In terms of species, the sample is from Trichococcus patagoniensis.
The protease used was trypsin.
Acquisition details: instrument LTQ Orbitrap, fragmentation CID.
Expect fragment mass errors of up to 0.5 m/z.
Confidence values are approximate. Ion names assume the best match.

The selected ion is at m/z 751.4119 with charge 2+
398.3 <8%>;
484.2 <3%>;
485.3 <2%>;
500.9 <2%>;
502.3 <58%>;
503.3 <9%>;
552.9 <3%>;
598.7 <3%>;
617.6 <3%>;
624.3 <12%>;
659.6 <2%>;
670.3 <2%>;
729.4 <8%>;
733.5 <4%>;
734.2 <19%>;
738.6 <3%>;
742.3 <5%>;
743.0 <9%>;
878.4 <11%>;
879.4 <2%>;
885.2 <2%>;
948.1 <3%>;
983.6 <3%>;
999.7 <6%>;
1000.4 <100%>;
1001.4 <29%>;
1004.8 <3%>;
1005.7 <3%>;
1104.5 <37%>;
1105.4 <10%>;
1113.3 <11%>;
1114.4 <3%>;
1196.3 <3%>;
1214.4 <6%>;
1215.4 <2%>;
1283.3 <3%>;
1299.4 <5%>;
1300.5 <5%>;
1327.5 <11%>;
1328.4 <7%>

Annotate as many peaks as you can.
398.3 -> b4 | 484.2 -> y4-H2O | 502.3 -> y4 | 503.3 -> y4 M+1 | 552.9 -> y9^2+ | 624.3 -> b6 | 659.6 -> y11^2+ | 742.3 -> precursor-H2O^2+ | 878.4 -> y7 | 879.4 -> y7 M+1 | 885.2 -> b8 | 1000.4 -> b9 | 1001.4 -> b9 M+1 | 1104.5 -> y9 | 1105.4 -> y9 M+1 | 1113.3 -> b10 | 1114.4 -> b10 M+1 | 1214.4 -> b11 | 1215.4 -> b11 M+1 | 1300.5 -> y11-NH3 | 1327.5 -> b12 | 1328.4 -> b12 M+1

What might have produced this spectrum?
- AIGRPENFDITIR (99%)

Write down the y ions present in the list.
y4, y7, y9 and y11.